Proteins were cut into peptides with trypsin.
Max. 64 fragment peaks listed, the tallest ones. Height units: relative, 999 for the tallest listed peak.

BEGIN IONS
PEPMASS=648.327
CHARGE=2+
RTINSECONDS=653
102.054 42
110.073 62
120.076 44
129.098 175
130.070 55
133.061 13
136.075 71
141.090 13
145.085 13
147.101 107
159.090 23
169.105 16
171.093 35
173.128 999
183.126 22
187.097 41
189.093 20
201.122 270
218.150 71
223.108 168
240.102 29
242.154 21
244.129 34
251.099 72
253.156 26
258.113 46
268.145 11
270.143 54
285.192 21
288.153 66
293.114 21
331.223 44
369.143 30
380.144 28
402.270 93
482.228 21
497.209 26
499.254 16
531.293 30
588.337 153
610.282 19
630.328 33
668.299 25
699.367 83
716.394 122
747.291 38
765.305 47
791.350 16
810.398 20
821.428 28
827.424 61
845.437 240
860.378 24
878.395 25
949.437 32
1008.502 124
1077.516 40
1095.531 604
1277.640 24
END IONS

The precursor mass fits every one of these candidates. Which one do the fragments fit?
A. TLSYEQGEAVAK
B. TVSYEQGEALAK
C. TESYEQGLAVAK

Answer: B

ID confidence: confident
What each peak is: y2 (218.15), y4 (402.27), y6 (588.34), y7 (716.39), y8 (845.44), y9 (1008.50), y10 (1095.53), b2 (201.12), b3 (288.15), y7-17 (699.37), y8-18 (827.42), y10-18 (1077.52), b3-18 (270.14), a2 (173.13), int. YE (293.11), int. SYE (380.14), imm(E) (102.05), imm(Y) (136.08)